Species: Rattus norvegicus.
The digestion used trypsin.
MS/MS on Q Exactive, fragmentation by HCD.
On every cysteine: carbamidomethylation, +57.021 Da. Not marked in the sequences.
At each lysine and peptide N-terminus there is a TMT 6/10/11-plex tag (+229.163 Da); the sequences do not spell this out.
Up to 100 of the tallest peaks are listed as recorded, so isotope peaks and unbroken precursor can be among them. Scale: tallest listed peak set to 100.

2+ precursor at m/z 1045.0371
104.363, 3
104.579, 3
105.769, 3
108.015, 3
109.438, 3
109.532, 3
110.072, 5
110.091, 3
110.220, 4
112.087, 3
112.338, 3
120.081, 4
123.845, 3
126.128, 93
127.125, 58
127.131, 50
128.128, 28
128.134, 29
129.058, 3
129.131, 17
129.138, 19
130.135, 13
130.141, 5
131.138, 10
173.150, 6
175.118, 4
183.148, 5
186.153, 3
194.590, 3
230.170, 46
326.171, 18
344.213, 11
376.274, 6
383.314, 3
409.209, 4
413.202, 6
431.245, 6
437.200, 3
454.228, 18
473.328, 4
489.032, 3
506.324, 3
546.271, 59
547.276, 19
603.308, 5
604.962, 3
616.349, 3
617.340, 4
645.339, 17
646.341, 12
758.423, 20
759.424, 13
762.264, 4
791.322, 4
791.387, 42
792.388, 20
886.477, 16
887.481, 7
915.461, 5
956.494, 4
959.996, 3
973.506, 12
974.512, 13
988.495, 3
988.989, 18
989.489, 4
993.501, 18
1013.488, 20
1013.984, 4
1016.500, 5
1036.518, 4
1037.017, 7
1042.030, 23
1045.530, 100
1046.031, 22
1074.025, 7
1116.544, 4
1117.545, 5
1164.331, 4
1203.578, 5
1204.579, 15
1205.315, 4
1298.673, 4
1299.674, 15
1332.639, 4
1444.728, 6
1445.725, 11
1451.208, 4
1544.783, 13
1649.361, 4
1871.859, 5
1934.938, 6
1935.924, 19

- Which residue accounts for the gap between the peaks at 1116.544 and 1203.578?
  The residue mass of serine (S) is 87.032, which matches the gap of 87.034.

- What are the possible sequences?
  NSDVLQSPLDSTARDEL - 0.99

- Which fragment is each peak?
  y5 at 603.308; y7 at 791.387; y10 at 1116.544; y11 at 1203.578; y13 at 1444.728; b1 at 344.213; b2 at 431.245; b3 at 546.271; b4 at 645.339; b5 at 758.423; b6 at 886.477; b7 at 973.506; b10 at 1298.673; b7-NH3 at 956.494; a4 at 617.340; parent-NH3^2+ at 1036.518; int PLD at 326.171; int SPLD at 413.202; immonium R-NH3 at 112.087; whole tag at 230.170; reporter at 126.128; reporter at 127.125; reporter at 127.131; reporter at 128.128; reporter at 128.134; reporter at 129.131; reporter at 129.138; reporter at 130.135; reporter at 130.141; reporter at 131.138; b3 iso1 at 547.276; b4 iso1 at 646.341; b5 iso1 at 759.424; y7 iso1 at 792.388; b6 iso1 at 887.481; b7 iso1 at 974.512; parent-NH3^2+ iso1 at 1037.017; y10 iso1 at 1117.545

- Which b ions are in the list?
  b1, b2, b3, b4, b5, b6, b7 and b10.

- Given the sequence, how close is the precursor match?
  The theoretical m/z is 1045.0342, which gives an error of +2.8 ppm.

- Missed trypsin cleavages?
  No cut occurred after R14, so the count is 1.

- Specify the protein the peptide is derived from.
  procollagen galactosyltransferase (Colgalt1, A6K9X0), residues 601 to 617.